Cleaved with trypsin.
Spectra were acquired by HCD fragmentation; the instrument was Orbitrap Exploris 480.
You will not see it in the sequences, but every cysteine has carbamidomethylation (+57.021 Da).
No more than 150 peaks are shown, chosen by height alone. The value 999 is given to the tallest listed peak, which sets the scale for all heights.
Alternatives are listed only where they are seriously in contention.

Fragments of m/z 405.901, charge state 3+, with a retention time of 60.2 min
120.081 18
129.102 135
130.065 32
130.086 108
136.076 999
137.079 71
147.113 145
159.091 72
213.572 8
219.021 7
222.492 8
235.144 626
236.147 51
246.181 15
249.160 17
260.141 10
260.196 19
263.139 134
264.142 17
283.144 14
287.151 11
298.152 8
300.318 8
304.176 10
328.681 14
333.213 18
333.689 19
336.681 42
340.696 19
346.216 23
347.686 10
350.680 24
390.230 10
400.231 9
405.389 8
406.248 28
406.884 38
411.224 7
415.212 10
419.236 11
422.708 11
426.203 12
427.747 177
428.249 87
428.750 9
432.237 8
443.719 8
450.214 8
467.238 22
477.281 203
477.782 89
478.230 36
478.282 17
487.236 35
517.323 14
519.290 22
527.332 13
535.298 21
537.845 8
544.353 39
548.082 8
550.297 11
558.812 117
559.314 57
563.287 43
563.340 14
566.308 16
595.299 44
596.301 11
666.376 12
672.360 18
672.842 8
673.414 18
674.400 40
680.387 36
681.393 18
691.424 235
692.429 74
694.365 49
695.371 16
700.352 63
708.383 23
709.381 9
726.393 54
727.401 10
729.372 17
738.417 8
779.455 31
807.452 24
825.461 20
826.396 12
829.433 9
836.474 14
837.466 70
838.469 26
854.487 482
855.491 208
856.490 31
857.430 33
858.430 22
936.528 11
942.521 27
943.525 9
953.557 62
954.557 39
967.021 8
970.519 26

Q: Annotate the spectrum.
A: F immonium (120.08) | y1-H2O (129.10) | y1-NH3 (130.09) | Y immonium (136.08) | Y immonium isotope (137.08) | y1 (147.11) | a2 (235.14) | a2 isotope (236.15) | y2 (260.20) | b2 (263.14) | b2 isotope (264.14) | FR internal (304.18) | y5++ (346.22) | y6-NH3++ (419.24) | YVY internal (426.20) | y6++ (427.75) | y6++ isotope (428.25) | y6++ 2nd isotope (428.75) | FRQ internal (432.24) | YFR internal (467.24) | y7++ (477.28) | y7++ isotope (477.78) | y7++ 2nd isotope (478.28) | y4-NH3 (527.33) | b8++ (535.30) | y4 (544.35) | y8-NH3++ (550.30) | y8++ (558.81) | y8++ isotope (559.31) | VYFR internal (566.31) | YFRQ internal (595.30) | YFRQ internal isotope (596.30) | y5-NH3 (674.40) | y5 (691.42) | y5 isotope (692.43) | y6-NH3 (837.47) | y6-NH3 isotope (838.47) | y6 (854.49) | y6 isotope (855.49) | y6 2nd isotope (856.49) | y7-NH3 (936.53) | y7 (953.56) | y7 isotope (954.56)

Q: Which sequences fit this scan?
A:
* VYVYFRQIK: 0.99